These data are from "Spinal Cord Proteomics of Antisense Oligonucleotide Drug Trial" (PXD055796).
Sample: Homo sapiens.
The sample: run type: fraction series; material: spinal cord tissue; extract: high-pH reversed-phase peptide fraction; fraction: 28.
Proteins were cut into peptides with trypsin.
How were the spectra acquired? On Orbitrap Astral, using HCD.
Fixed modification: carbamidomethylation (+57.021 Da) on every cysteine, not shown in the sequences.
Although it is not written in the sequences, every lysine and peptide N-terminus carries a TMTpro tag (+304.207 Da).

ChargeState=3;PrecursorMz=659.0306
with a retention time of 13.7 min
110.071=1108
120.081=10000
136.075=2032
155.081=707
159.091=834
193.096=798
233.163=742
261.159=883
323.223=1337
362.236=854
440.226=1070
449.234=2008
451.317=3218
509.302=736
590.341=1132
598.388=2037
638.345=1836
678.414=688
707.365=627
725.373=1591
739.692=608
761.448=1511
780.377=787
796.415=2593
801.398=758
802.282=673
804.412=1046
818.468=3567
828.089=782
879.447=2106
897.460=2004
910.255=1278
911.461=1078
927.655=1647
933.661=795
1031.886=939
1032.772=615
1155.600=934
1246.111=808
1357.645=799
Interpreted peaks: 451.32 [y1], 598.39 [y2], 761.45 [y3], 818.47 [y4], 590.34 [y7++], 362.24 [b1], 509.30 [b2], 638.35 [b3], 725.37 [b4], 796.42 [b5], 897.46 [b6], 707.37 [b4-H2O], 879.45 [b6-H2O], 233.16 [int. FL-CO], 261.16 [int. FL], 120.08 [Imm-F], 136.08 [Imm-Y]
Rank 1: GFESATFLGYFK
Certainty: 99%
Competing matches: none close
Mods: only the fixed ones; Precursor neutral mass: 1974.070 Da; Specificity: one end was not made by the enzyme